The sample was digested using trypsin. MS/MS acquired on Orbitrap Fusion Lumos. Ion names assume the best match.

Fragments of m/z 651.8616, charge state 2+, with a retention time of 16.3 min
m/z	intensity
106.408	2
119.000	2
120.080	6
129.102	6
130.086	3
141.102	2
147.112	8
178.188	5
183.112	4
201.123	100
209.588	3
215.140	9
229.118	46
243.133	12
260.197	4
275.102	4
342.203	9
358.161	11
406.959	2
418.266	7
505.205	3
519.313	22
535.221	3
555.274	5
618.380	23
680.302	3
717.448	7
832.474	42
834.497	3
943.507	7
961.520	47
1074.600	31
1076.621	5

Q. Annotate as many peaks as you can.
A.
129.102	y1-H2O
130.086	y1-NH3
147.112	y1
201.123	a2
215.140	int. LE-CO
229.118	b2
243.133	int. LE
260.197	y2
342.203	b3
358.161	int. LED
418.266	y4
519.313	y5
618.380	y6
717.448	y7
832.474	y8
943.507	y9-H2O
961.520	y9
1074.600	y10

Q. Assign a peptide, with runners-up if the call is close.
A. DILEDVVTSAIK (prob. 0.99)

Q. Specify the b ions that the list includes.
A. b2 and b3.